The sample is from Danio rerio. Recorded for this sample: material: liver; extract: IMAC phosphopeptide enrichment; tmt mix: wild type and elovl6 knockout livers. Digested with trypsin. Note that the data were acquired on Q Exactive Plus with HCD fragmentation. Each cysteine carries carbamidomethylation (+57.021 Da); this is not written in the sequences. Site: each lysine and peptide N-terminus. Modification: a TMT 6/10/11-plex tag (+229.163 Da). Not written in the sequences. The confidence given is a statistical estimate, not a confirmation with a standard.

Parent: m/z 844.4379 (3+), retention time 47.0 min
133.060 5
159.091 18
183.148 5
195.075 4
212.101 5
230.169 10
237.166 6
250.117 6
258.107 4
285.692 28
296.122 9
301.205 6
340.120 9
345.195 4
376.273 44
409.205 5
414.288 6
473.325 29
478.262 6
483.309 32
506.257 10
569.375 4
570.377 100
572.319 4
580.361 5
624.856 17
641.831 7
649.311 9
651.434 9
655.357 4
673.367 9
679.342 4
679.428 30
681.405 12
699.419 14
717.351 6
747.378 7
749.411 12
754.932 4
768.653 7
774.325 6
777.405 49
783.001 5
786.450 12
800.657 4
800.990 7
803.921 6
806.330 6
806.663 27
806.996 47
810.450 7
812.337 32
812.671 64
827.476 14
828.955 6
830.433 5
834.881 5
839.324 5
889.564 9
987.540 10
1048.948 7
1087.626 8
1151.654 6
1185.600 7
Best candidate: ALS[Phospho]PVPLES[Phospho]PPNIQEPPK (confident, 99%)
Elemental formula: C103[13C]8H183N23[15N]2O37P2; Monoisotopic mass: 2530.2891 Da; Mass error: +1.1 ppm; Matched intensity: 54%; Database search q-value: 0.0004; Taxon: Danio rerio; Precursor neutral mass: 2530.292 Da; Stretches of unproven order: S3-V5, P6-L7, E8-S9, P11-I13
Explained peaks:
212.10,PN internal
230.17,intact tag
237.17,y2++
258.11,QE internal
285.69,y3++
301.21,b1+
376.27,y1+
414.29,b2+
473.33,y2+
483.31,b3-H3PO4+
570.38,y3+
580.36,b4-H3PO4+
624.86,y9++
679.43,b5-H3PO4+
681.41,y4-H2O+
699.42,y4+
749.41,a5+
777.41,b5+
810.45,y5-NH3+
827.48,y5+
828.96,y13-H3PO4++
889.56,b7-H3PO4+
987.54,b7+
1151.65,y8+
1185.60,b9-H3PO4+